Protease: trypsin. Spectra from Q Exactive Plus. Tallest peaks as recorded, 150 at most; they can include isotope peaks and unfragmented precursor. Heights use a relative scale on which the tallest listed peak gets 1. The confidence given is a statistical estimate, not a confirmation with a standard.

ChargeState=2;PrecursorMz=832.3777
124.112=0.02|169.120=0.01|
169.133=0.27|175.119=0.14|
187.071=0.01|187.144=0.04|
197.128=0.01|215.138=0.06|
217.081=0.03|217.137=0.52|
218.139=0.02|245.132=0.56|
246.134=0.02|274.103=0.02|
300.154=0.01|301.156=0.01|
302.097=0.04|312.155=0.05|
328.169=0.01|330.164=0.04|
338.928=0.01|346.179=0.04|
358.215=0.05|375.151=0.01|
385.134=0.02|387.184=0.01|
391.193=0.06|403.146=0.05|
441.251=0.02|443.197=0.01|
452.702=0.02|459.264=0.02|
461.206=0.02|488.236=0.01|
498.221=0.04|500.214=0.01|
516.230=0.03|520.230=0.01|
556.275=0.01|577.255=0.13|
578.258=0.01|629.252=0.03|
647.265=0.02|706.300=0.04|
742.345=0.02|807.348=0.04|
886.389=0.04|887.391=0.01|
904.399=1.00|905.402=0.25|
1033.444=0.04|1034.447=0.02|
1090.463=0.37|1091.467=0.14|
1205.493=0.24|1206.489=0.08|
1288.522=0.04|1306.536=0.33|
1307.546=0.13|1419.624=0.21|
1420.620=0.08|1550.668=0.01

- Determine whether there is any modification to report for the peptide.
  Nope.

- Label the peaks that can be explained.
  {"175.119": "y1", "187.071": "internal GE", "187.144": "internal LT-CO", "197.128": "internal LT-H2O", "215.138": "internal LT", "217.081": "internal TD", "217.137": "a2", "218.139": "a2 isotope", "245.132": "b2", "246.134": "b2 isotope", "274.103": "internal TDG", "302.097": "internal DGE", "312.155": "internal LTD-H2O", "328.169": "internal MLT-H2O", "330.164": "internal LTD", "346.179": "internal MLT", "358.215": "b3", "387.184": "internal LTDG", "391.193": "y3", "403.146": "internal TDGE", "441.251": "b4-H2O", "452.702": "y8(2+)", "459.264": "b4", "461.206": "internal MLTD", "520.230": "y4", "556.275": "b5-H2O", "577.255": "y5", "578.258": "y5 isotope", "706.300": "y6", "742.345": "b7-H2O", "807.348": "y7", "886.389": "y8-H2O", "887.391": "y8-H2O isotope", "904.399": "y8", "905.402": "y8 isotope", "1033.444": "y9", "1034.447": "y9 isotope", "1090.463": "y10", "1091.467": "y10 isotope", "1205.493": "y11", "1206.489": "y11 isotope", "1288.522": "y12-H2O", "1306.536": "y12", "1307.546": "y12 isotope", "1419.624": "y13", "1420.620": "y13 isotope", "1550.668": "y14"}

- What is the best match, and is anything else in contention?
  IMLTDGEPTEGETDR (prob. 99%)